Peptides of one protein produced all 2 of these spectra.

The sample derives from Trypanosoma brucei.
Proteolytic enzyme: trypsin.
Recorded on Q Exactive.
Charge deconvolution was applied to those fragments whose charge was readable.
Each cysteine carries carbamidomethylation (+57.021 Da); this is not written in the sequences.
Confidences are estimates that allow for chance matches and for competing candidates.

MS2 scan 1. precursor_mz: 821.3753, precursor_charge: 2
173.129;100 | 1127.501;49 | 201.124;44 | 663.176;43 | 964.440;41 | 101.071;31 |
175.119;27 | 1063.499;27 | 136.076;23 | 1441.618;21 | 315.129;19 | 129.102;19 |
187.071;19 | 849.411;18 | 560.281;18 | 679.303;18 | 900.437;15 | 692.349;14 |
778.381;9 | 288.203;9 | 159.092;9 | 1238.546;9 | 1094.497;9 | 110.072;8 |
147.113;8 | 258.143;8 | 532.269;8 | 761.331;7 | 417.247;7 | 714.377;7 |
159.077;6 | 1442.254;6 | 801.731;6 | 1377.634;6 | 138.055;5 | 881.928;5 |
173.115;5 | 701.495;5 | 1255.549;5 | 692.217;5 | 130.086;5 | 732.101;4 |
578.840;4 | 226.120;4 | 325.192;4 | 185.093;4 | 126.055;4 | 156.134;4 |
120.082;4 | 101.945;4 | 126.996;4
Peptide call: TVGEQYDAVM(ox)DELR, near certain, 99%
Fragment annotation: 173.13 a2 | 1127.50 y9 | 201.12 b2 | 964.44 y8 | 101.07 imm(Q) | 175.12 y1 | 1063.50 y9-CH4SO | 136.08 imm(Y) | 1441.62 y12 | 315.13 internal-GEQ | 187.07 internal-GE | 849.41 y7 | 679.30 y5 | 900.44 y8-CH4SO | 778.38 y6 | 288.20 y2 | 1238.55 y10-NH3 | 258.14 b3 | 532.27 y4 | 417.25 y3 | 714.38 y6-CH4SO | 159.08 internal-GE-CO | 1377.63 y12-CH4SO | 1255.55 y10

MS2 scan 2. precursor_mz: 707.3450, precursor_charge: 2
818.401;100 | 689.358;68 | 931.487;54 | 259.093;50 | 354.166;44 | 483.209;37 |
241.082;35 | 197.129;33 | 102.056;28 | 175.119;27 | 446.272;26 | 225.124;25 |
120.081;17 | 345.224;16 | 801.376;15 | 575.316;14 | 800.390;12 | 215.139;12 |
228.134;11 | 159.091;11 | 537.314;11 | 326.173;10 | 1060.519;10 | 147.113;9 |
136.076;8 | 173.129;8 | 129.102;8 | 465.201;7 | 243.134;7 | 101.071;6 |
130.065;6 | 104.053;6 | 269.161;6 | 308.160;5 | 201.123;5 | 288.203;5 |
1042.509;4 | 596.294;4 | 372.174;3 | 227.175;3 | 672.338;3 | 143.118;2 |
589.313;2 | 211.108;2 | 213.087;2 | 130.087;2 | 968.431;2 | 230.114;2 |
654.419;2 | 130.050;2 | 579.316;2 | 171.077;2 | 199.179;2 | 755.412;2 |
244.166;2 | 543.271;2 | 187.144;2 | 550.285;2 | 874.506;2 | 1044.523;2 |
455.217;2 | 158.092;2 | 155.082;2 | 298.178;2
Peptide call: (pyro)-QLEELENETGLR, near certain, 99%
Fragment annotation: 818.40 y7 | 689.36 y6 | 931.49 y8 | 259.09 internal-EE | 354.17 b3 | 483.21 b4 | 241.08 internal-EE-H2O | 197.13 a2 | 102.06 imm(E) | 175.12 y1 | 446.27 y4 | 225.12 b2 | 345.22 y3 | 801.38 y7-NH3 | 575.32 y5 | 800.39 y7-H2O | 215.14 internal-LE-CO | 326.17 a3 | 1060.52 y9 | 465.20 b4-H2O | 243.13 internal-LE | 101.07 imm(Q) | 288.20 y2 | 1042.51 y9-H2O | 596.29 b5 | 372.17 internal-LEE | 672.34 y6-NH3 | 455.22 a4 | 158.09 y1-NH3

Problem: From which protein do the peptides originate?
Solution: Uncharacterized protein (Tb04.3I12.230, Q583F5).

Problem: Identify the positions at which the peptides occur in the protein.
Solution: QLEELENETGLR (174-185), TVGEQYDAVMDELR (214-227).

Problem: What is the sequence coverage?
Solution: 26/269 residues (10%).